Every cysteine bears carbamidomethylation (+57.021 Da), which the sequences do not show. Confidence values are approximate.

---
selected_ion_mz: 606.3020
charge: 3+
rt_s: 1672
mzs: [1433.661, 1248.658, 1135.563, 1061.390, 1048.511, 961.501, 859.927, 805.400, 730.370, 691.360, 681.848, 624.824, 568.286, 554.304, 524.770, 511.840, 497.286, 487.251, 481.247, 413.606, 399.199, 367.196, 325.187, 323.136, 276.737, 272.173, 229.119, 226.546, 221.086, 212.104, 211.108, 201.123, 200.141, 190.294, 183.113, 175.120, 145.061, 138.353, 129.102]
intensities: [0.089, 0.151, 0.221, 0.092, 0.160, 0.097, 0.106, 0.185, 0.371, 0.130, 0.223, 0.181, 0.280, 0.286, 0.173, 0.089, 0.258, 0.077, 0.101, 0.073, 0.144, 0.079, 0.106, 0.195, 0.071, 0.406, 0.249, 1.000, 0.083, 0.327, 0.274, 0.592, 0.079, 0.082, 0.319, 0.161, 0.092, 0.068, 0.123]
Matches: {"EVEPNLSSGVNHGPGAPR": "near certain"}
Modifications: none
Error: -1.2 ppm
Share of listed intensity explained: 63%
Bond coverage: 13 of 17
Precursor neutral mass: 1815.884 Da
Order not fixed by the main ion series: E1-V2, G9-V10, P14-A16
Assigned peaks:
- int SG, 145.06
- y1, 175.12
- a2, 201.12
- b2-H2O, 211.11
- int PN, 212.10
- b2, 229.12
- y2, 272.17
- int PNL, 325.19
- y10++, 481.25
- y15+++, 487.25
- y5, 497.29
- y11++, 524.77
- y6, 554.30
- y12++, 568.29
- y13++, 624.82
- y14++, 681.85
- y7, 691.36
- y15++, 730.37
- y8, 805.40
- y10, 961.50
- y12, 1135.56
- y13, 1248.66

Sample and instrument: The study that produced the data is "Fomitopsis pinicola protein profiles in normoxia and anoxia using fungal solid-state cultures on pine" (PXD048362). This one is from Fomitopsis pinicola. The proteins underwent trypsin digestion. Instrument | Orbitrap Exploris 480.